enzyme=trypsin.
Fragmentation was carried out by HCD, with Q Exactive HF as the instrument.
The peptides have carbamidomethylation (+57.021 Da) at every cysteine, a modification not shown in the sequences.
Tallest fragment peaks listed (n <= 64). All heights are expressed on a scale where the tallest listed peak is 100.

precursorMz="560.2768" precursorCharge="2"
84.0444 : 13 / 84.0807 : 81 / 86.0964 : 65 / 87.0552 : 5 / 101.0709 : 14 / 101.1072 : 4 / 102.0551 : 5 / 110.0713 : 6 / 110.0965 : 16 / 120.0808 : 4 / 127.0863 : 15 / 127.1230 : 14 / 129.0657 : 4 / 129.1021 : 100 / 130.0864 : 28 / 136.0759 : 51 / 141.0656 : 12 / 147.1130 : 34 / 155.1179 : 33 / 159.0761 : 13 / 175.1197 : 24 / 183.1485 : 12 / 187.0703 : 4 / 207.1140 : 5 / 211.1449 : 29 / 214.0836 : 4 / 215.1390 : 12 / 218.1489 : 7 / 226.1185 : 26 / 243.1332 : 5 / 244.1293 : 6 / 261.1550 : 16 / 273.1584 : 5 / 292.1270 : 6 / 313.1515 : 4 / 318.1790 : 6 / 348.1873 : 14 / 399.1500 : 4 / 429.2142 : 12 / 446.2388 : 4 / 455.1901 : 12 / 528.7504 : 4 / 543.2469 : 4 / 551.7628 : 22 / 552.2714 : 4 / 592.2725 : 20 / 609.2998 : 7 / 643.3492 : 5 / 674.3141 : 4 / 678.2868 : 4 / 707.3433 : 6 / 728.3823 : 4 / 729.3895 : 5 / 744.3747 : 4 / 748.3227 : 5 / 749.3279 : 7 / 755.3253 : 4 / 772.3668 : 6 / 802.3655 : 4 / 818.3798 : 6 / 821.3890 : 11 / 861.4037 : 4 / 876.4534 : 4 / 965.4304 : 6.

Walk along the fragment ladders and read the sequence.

Converting the precursor at m/z 560.2768 (2+) to neutral mass gives 1118.539 Da.

Start at 19.018 (water plus a proton) and follow the y series from the C-terminus:
y1 147.1130: +128.0952 = K
y2 261.1550: +114.0420 = N
y3 348.1873: +87.0323 = S
y5 674.3141: +326.1268 = a gap consistent with Y + Y
y6 802.3655: +128.0514 = Q
y7 965.4304: +163.0649 = Y
Remaining mass between the last y ion and MH+: 154.12 = K with the terminal +26.02

b ions, from the N-terminus, starting at a proton (1.007):
b1 155.1179: +154.1106 = K with the terminal +26.02
b2 318.1790: +163.0611 = Y
b3 446.2388: +128.0598 = Q
b4 609.2998: +163.0610 = Y
b5 772.3668: +163.0670 = Y
Beyond the last b ion, up to the whole peptide (MH+, less water): 329.17 = unidentified residues

The peptide [Delta:H(2)C(2)]-KYQYYSNK is the match, with a theoretical mass of 1118.540 Da.

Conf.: high
Peak annotations:
129.1021,y1-H2O
84.0807,immonium K-NH3
136.0759,immonium Y
147.1130,y1
155.1179,b1
130.0864,y1-NH3
551.7628,p-NH3^2
592.2725,b4-NH3
261.1550,y2
127.1230,a1
101.0709,immonium Q
348.1873,y3
84.0444,immonium Q-NH3
455.1901,internal YQY
429.2142,b3-NH3
609.2998,b4
318.1790,b2
244.1293,y2-NH3
772.3668,b5
965.4304,y7
87.0552,immonium N
744.3747,a5
802.3655,y6
101.1072,immonium K
446.2388,b3
755.3253,b5-NH3
674.3141,y5